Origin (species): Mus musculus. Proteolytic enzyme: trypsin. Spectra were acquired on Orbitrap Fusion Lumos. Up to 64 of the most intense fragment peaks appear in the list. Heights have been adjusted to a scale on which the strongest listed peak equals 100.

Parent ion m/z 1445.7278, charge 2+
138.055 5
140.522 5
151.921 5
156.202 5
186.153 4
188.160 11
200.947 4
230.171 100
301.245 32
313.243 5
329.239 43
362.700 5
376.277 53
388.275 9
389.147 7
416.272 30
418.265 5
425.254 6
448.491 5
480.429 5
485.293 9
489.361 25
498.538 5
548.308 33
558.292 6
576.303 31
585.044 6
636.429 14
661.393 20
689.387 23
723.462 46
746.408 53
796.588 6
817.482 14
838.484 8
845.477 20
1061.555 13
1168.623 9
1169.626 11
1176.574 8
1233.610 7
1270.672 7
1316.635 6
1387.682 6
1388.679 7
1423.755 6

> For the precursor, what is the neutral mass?
With 1.00728 as the proton mass, (m/z − 1.00728) × 2 = 2889.441 Da.

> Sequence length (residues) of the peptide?
It contains 23 residues.

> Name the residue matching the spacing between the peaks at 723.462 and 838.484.
Subtraction gives 115.022, which matches the residue mass of aspartate (D) (115.027).

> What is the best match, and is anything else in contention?
1. [TMT6plex]-VSC[Carbamidomethyl]LGVTDDGM[Oxidation]AVATGSWDSFLK[TMT6plex] (very strong)

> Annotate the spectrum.
cleaved tag 230.171, y1 376.277, b5 746.408, y4 723.462, b1 329.239, a3 548.308, a1 301.245, b3 576.303, b2 416.272, y2 489.361, b4 689.387, b6 845.477, a4 661.393, y3 636.429, a6 817.482, b8 1061.555, y8+i 1169.626, y8 1168.623, a2 388.275, b9 1176.574, y5 838.484, b12-64+i 1388.679, int SWD 389.147, b10 1233.610, b12-64 1387.682, b11-64 1316.635, b3-18 558.292

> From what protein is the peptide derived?
Guanine nucleotide-binding protein G(I)/G(S)/G(T) subunit beta-2 (Gnb2, P62880), residues 315 to 337 (shared; other genes: 1).

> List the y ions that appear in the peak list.
y1, y2, y3, y4, y5 and y8.

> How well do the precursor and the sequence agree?
Taking 1445.7220 as the calculated m/z, the error equals +4.0 ppm.

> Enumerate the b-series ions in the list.
b1, b2, b3, b4, b5, b6, b8, b9 and b10.